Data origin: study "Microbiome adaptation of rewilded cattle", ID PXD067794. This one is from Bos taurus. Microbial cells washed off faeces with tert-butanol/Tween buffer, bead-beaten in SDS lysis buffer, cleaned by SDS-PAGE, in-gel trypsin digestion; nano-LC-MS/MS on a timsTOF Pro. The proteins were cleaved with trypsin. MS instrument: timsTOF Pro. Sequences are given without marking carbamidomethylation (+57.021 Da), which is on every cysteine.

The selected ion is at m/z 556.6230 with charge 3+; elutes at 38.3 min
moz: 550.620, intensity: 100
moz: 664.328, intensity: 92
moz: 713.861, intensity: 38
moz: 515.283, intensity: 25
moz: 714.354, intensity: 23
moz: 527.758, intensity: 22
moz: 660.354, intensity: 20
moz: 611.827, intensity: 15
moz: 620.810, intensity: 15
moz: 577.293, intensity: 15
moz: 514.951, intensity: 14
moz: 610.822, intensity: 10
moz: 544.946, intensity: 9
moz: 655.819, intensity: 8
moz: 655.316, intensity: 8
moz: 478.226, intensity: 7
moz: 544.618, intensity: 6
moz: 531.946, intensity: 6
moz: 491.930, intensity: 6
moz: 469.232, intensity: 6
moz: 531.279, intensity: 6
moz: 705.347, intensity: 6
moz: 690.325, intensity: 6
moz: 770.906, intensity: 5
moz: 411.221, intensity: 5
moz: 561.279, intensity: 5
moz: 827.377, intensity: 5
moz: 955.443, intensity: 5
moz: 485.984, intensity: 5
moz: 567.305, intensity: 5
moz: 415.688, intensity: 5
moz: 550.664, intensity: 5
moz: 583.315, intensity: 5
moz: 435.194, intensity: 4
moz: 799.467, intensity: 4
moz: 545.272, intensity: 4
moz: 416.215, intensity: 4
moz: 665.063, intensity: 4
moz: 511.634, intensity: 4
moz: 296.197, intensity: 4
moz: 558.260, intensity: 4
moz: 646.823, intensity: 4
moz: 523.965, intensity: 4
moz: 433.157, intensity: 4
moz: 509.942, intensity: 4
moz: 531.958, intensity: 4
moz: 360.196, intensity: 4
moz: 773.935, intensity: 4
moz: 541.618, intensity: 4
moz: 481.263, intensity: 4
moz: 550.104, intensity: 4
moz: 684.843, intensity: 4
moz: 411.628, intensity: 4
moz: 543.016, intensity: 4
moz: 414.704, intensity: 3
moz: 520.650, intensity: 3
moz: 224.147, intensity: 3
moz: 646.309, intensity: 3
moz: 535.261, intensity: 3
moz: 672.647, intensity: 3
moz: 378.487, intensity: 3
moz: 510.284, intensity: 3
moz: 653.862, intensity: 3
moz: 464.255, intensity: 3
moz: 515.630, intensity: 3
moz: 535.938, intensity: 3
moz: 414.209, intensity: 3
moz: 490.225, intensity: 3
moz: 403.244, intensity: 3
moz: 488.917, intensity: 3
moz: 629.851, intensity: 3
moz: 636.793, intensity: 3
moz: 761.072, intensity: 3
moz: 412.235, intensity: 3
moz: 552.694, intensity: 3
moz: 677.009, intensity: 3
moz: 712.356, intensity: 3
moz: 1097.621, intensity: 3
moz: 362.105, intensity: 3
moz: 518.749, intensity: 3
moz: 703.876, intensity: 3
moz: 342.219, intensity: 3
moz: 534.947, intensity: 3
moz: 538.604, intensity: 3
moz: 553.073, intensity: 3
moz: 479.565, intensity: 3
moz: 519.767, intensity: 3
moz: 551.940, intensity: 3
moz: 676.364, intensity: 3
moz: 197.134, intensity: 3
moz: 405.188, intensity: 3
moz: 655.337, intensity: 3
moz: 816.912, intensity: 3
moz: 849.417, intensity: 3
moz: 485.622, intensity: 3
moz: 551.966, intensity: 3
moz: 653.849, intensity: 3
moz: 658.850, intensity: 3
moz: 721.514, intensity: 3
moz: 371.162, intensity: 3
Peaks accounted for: 550.62: parent-H2O(3+) | 664.33: y11(2+) | 713.86: y12(2+) | 515.28: b5 | 527.76: y8(2+) | 620.81: y10(2+) | 577.29: y9(2+) | 655.82: y11-NH3(2+) | 655.32: y11-H2O(2+) | 478.23: y7(2+) | 705.35: y12-NH3(2+) | 690.33: y5 | 411.22: b4-NH3 | 561.28: y4 | 827.38: y6 | 955.44: y7 | 481.26: b9-NH3(2+) | 518.75: y8-H2O(2+) | 405.19: y6-H2O(2+)
Sequence: QLVSSVVQHELCP(ox)R
P(correct): 0.70
Other candidates: another sequence or form (0.30)